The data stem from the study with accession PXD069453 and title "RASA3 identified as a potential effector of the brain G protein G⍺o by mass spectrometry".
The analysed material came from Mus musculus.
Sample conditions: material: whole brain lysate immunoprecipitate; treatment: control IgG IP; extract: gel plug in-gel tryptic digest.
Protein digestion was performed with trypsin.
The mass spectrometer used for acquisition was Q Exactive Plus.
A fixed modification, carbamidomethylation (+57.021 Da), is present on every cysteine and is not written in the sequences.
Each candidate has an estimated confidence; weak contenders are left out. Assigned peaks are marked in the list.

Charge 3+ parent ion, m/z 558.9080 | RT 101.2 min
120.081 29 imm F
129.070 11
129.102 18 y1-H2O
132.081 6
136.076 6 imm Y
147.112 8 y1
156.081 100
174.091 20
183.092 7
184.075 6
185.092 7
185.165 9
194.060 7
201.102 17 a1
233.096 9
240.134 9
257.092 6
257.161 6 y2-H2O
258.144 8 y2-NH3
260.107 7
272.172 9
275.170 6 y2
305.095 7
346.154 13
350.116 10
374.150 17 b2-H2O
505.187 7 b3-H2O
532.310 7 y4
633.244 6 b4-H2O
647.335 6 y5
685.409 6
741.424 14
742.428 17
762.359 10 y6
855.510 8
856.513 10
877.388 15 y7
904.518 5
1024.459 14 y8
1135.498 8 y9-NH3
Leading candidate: (ac)-WYMQFDDDEKQK 0.85
Elemental formula: C75H103N17O25S
Precursor error: -0.6 ppm
Backbone bonds with an ion: 7 of 11
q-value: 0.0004
Taxon: Mus musculus
Residues whose order the peaks leave open: W1-Q4, E9-K10